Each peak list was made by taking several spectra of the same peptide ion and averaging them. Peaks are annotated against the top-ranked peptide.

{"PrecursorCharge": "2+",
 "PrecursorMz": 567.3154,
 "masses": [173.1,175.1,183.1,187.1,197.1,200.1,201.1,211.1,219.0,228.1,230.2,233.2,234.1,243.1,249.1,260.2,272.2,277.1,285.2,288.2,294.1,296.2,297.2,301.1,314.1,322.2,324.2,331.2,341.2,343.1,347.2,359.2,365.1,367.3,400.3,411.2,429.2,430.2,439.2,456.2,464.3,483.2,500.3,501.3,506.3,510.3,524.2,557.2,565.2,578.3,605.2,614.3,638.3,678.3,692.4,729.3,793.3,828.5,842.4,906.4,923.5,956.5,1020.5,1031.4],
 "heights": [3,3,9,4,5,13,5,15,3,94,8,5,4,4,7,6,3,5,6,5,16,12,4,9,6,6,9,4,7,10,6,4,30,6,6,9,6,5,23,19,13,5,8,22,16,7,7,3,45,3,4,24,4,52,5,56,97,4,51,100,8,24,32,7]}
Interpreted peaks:
200.1: a2
211.1: b2-NH3
228.1: b2
277.1: y2-NH3
294.1: y2
324.2: b3-NH3
341.2: b3
347.2: y3-H2O
365.1: y3
439.2: b4-NH3
456.2: b4
464.3: y4
565.2: y5
678.3: y6
793.3: y7
906.4: y8
1020.5: y9
Peptide matches:
1) INIDITVAM[+15.9949]K, probability 0.99
PTMs: oxidation on M9
Elemental formula: C49H88N12O16S
Monoisotopic mass: 1132.6162 Da
Explained intensity: 57%
Backbone bonds with an ion: 8 of 9
Residues the ladder does not order: M9-K10

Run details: Sample species: Rattus norvegicus. For these spectra the fragmentation method was CID. Expect fragment mass errors of up to 0.5 m/z.